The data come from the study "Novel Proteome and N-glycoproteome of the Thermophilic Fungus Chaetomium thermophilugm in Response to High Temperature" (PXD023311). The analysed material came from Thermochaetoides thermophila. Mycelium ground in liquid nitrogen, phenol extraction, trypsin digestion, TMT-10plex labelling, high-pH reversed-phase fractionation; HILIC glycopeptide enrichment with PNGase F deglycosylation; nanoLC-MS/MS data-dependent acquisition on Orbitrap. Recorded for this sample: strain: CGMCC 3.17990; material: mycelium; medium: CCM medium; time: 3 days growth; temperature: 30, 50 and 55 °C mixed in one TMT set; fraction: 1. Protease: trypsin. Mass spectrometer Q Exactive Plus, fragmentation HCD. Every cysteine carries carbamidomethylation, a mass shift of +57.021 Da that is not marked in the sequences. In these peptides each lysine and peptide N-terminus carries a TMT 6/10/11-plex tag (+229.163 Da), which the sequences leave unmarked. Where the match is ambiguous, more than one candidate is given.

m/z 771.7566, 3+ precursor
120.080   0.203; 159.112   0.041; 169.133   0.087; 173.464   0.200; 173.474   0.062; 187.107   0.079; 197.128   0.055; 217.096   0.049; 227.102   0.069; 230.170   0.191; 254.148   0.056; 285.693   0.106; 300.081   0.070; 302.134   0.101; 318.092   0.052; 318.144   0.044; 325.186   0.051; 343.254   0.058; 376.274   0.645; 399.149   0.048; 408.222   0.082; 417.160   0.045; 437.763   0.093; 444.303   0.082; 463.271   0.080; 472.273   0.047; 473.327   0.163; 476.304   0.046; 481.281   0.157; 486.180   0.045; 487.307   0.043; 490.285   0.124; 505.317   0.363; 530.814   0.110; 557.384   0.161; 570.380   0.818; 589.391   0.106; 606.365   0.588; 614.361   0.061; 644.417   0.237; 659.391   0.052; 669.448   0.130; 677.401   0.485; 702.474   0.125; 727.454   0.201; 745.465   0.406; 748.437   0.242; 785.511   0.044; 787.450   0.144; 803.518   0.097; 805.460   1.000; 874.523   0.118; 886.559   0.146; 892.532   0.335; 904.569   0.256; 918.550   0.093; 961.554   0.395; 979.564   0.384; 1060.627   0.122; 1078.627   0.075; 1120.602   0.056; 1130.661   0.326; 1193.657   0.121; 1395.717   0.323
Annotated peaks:
376.274,y1 +K
505.317,y2 +E
606.365,y3 +T
677.401,y4 +A
748.437,y5 +A
805.460,y6 +G
918.550,y7 +I
1120.602,y9 +SD
343.254,b1 +I
444.303,b2 +T
557.384,b3 +I
644.417,b4 +S
745.465,b5 +T
892.532,b6 +F
979.564,b7 +S
1078.627,b8 +V
1193.657,b9 +D
1395.717,b11 +SD
487.307,y2-H2O
659.391,y4-H2O
787.450,y6-H2O
727.454,b5-H2O
874.523,b6-H2O
961.554,b7-H2O
1060.627,b8-H2O
159.112,internal-SV-CO
187.107,internal-SV
300.081,internal-DSD-H2O
302.134,internal-SVD
318.092,internal-DSD
417.160,internal-VDSD
120.080,F immonium
230.170,cleaved tag
What it could be:
- ITISTFSVDSDIGAATEK: high, 99%
Mods: only the fixed ones | Precursor mass error: -1.6 ppm | Share of listed intensity explained: 66% | Cleavages seen: 16 of 17 | Observed mass: 2312.248 Da | Stretches of unproven order: S10-D11